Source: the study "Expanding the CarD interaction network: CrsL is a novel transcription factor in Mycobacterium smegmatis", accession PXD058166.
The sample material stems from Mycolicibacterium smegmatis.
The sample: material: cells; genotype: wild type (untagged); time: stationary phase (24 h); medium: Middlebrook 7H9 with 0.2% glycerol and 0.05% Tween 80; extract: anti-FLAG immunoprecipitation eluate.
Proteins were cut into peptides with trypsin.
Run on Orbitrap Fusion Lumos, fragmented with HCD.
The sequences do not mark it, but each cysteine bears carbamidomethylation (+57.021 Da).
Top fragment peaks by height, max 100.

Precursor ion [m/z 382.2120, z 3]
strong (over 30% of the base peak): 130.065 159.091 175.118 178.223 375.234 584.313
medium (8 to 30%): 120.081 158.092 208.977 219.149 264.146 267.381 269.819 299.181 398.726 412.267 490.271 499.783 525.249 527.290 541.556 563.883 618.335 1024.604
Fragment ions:
175.12  y1
375.23  y3
618.34  y5
299.18  b3
412.27  b4
527.29  b5
264.15  b5^2+
584.31  b6
158.09  y1-17
159.09  W immonium
Peptide matches:
- RAALDGWTVR	99%
Mods: none; Formula: C50H81N17O14; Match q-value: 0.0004; Protein: glycine oxidase (thiO, I7F6N2); Protein's organism: Mycolicibacterium smegmatis; Order not shown by the fragments: R1-A3, T8-V9